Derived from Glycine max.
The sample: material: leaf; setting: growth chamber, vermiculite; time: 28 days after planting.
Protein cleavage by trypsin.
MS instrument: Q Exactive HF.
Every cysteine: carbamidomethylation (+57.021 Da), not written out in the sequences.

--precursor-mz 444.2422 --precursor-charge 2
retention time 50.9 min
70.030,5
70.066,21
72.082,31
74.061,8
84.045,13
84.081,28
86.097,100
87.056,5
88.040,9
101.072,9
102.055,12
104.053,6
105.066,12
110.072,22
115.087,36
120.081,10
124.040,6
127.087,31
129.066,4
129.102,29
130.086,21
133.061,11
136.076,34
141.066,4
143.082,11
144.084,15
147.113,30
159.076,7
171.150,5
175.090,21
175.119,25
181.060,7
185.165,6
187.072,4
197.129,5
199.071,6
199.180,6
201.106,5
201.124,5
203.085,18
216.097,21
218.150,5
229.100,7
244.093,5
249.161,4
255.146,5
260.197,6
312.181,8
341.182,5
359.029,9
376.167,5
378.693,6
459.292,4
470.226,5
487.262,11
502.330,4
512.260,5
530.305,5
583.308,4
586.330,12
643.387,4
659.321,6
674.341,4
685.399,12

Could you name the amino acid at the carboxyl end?
Arginine, symbol R.

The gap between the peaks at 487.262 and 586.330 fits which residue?
Observed 99.068, residue mass 99.068, matched to valine (V).

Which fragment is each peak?
70.066 -> immonium P | 72.082 -> immonium V | 74.061 -> immonium T | 87.056 -> immonium N | 104.053 -> immonium M | 175.090 -> a2 | 175.119 -> y1 | 203.085 -> b2 | 255.146 -> y2-17 | 487.262 -> y4 | 586.330 -> y5 | 685.399 -> y6

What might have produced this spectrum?
AMVVNTPR (confidence 0.98)

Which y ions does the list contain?
y1, y4, y5 and y6.

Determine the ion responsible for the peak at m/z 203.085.
For m/z 203.085, the assignment is b2: the first 2 residues (AM), charge 1+.